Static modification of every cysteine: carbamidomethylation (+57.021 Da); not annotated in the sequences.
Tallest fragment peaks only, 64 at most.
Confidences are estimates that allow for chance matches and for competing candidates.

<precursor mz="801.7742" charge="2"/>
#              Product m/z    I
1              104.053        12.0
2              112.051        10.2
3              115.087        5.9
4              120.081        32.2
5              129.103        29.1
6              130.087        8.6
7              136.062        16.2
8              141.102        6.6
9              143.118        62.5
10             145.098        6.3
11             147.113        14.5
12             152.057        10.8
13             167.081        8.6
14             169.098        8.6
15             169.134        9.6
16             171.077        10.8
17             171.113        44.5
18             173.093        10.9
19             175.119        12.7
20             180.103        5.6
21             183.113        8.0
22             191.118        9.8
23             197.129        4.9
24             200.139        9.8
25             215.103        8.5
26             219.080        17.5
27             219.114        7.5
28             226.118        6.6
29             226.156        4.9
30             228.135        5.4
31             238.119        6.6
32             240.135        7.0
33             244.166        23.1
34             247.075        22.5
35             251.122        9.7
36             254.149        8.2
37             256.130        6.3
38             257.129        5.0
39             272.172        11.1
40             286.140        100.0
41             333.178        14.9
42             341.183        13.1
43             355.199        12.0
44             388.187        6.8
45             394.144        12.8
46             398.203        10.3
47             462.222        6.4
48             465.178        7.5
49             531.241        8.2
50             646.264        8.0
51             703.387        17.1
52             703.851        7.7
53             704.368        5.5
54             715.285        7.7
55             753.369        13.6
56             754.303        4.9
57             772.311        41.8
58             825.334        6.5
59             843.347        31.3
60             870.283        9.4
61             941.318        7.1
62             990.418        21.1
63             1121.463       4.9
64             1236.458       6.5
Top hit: AVDMFAGS(ph)DS(ph)EGEK, 99%
PTMs: phosphorylation on S8 and phosphorylation on S10
Precursor error: -1.2 ppm
Bonds covered: 5 of 13
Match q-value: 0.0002
Order taken from the database: A1-V2, M4-S10, G12-E13
Interpreted peaks: 147.113 y1 | 333.178 y3 | 462.222 y4 | 171.113 b2 | 286.140 b3 | 129.103 y1-H2O | 130.087 y1-NH3 | 531.241 y5-H3PO4 | 646.264 y6-H3PO4 | 870.283 y8-H3PO4 | 941.318 y9-H3PO4 | 143.118 a2 | 394.144 internal DMF | 465.178 internal DMFA | 104.053 Imm-M | 120.081 Imm-F

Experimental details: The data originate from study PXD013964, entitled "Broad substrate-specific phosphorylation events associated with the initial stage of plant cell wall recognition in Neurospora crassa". Sample from Neurospora crassa. Digested with trypsin. Data acquired on Q Exactive.